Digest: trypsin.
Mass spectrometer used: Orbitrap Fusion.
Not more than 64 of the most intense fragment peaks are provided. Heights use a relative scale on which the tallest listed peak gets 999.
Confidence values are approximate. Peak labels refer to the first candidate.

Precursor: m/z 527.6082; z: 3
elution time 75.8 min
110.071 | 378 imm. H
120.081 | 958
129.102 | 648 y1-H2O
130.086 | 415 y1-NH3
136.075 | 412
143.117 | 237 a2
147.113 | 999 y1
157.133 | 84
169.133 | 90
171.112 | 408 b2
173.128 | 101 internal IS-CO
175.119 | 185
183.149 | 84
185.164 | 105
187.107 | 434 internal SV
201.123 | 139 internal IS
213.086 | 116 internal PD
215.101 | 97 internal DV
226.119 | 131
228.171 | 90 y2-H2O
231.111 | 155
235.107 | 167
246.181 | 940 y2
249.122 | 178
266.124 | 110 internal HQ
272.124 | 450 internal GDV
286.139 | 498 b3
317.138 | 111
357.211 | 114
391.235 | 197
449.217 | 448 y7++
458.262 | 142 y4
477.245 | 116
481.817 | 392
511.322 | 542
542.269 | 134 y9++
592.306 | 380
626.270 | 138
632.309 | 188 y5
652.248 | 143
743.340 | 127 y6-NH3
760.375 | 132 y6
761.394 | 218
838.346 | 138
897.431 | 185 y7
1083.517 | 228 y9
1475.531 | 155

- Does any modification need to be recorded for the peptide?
  Yes, specifically propionamide on C10.

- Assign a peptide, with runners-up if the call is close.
  LGDVISVHQC[Propionamide]PDVK (0.90)

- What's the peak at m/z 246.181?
  The peak at m/z 246.181 is the ion y2, which here means the last 2 residues (VK), charge 1+.

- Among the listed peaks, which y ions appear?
  y1, y2, y4, y5, y6, y7 and y9.

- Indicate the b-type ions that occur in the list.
  b2 and b3.

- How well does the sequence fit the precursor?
  Theoretical m/z 527.6082; mass error 0.0 ppm.